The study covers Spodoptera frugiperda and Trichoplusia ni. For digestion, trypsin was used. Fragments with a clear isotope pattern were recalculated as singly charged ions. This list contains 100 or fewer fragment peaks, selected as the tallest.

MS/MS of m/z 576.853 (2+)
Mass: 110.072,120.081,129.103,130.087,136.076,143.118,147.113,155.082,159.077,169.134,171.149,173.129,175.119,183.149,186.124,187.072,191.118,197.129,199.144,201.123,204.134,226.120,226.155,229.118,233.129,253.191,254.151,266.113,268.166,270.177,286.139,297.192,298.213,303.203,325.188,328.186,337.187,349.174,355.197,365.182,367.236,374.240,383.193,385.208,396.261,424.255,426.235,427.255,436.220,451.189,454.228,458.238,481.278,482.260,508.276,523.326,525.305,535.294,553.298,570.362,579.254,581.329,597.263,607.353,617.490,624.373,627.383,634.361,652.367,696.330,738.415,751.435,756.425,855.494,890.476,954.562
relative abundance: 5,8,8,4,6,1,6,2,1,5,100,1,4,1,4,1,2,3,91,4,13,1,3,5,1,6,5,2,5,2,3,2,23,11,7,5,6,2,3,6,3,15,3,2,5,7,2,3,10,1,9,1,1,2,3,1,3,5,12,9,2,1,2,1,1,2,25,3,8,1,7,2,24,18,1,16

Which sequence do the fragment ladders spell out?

Taking the precursor at m/z 576.853 with its charge of 2+, we get a neutral mass of 1151.691 Da.

y series from the C-terminal end, starting value H2O + H+ (19.018):
y1 147.113: +128.095 = K
y2 204.134: +57.021 = G
y3 303.203: +99.069 = V
y4 374.240: +71.037 = A
y6 570.362: +196.122 = a gap consistent with P + V
y7 627.383: +57.021 = G
y8 756.425: +129.042 = E
y9 855.494: +99.069 = V
y10 954.562: +99.068 = V
Spacing between the final y ion and MH+: 198.14 = tentatively V + V

Starting from a proton (1.007), the b series reads from the N-terminus:
b2 199.144: +198.137 = tentatively V + V
b3 298.213: +99.069 = V

These steps get as far as [gap 198.137]VVEG[gap 196.122]AVGK, leaving the gaps open.

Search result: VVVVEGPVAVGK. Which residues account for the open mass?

VV weighs 198.137, for the gap of 198.137.
PV weighs 196.121, for the gap of 196.122.
Whole peptide: calculated 1151.691 Da, measured 1151.691.

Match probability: 0.99
Peak annotations:
y1-H2O 129.103
y1-NH3 130.087
y1 147.113
int GP 155.082
int EG-CO 159.077
int PV-CO 169.134
a2 171.149
y2-H2O 186.124
int EG 187.072
int PV 197.129
b2 199.144
int VE-CO 201.123
y2 204.134
int VE 229.118
int GPV 254.151
int PVA 268.166
int VEG 286.139
b3 298.213
y3 303.203
int GPVA 325.188
int VVE 328.186
int PVAV 367.236
y4 374.240
int VEGP 383.193
int VVEG 385.208
int PVAVG 424.255
int VVVE 427.255
y6 570.362
y7 627.383
y8-H2O 738.415
y8 756.425
y9 855.494
y10 954.562